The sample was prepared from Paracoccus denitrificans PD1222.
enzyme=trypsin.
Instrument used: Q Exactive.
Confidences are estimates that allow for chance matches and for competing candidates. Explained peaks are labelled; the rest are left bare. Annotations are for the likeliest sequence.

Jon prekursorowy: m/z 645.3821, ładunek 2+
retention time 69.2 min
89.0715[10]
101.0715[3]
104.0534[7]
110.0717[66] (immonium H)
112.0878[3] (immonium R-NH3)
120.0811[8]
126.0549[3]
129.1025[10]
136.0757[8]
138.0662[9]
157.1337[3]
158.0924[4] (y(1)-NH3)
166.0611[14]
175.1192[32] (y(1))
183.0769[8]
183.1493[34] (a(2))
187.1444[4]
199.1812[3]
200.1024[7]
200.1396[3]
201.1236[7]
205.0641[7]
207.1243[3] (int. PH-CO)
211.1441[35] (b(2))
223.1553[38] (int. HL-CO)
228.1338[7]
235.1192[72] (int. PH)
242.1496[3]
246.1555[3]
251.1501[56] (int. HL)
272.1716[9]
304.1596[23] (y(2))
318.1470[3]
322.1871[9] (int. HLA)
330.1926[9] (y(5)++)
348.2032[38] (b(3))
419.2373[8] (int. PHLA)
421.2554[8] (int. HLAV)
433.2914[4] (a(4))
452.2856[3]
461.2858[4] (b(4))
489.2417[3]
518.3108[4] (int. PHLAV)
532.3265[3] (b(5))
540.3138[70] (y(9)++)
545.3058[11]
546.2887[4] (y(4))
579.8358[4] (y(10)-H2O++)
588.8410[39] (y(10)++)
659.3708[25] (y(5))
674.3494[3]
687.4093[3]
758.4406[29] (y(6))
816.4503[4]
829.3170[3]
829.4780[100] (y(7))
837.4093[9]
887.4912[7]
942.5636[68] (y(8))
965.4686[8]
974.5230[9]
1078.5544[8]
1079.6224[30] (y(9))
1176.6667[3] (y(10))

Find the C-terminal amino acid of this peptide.
Arginine, i.e. R.

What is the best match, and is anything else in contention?
IPHLAVIIEER (prob. 99%)